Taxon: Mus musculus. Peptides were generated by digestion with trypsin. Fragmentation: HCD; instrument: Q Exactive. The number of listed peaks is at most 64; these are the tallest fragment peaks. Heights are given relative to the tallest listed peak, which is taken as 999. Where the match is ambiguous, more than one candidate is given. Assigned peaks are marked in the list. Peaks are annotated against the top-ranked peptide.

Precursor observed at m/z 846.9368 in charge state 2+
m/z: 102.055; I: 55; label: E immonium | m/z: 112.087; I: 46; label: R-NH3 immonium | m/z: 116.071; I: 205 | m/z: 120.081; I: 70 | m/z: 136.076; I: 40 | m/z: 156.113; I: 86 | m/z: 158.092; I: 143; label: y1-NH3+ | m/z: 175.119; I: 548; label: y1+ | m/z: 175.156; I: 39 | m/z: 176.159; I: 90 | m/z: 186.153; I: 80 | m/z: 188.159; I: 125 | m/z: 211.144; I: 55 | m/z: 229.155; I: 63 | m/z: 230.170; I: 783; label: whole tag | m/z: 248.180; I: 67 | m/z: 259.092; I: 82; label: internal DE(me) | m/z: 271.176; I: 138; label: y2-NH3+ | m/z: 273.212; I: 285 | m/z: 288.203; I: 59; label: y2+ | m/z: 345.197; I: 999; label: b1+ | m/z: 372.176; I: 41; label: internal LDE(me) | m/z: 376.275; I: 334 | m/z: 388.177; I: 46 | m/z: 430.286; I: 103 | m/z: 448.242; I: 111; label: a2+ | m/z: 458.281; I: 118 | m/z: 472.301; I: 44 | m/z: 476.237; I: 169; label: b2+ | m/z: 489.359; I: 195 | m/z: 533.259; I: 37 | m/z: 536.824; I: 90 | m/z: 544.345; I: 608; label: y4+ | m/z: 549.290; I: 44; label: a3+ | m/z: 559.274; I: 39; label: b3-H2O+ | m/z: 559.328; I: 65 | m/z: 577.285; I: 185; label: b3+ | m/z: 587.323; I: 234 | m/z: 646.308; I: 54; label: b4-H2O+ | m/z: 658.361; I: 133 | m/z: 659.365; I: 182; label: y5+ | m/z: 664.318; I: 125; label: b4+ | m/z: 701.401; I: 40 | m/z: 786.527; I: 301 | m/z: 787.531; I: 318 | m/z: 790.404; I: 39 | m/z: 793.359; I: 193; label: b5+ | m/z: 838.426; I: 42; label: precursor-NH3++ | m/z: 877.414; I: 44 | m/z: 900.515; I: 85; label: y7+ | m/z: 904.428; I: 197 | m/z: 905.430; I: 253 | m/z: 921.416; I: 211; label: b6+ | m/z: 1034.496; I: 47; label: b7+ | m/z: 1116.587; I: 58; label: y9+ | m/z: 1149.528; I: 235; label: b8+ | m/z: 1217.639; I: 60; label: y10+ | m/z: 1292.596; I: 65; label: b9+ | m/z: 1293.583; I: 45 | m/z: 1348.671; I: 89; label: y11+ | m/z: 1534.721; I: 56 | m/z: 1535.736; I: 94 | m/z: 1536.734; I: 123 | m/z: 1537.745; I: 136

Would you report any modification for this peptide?
Yes. On the peptide: a TMT 6/10/11-plex tag on the N-terminus and methylation on E9.

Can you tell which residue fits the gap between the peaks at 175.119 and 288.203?
The gap comes to 113.084. The residue that fits is leucine or isoleucine (L/I), residue mass 113.084.

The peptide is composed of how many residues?
12 residues.

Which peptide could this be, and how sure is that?
(tmt)-DMTSEQLDE(me)ILR
Reliability: 90%

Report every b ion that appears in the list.
b1, b2, b3, b4, b5, b6, b7, b8 and b9.

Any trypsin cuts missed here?
There are none.

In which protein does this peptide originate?
Sodium/potassium-transporting ATPase subunit alpha-2 (Atp1a2, Q6PIE5), residues 669 to 680.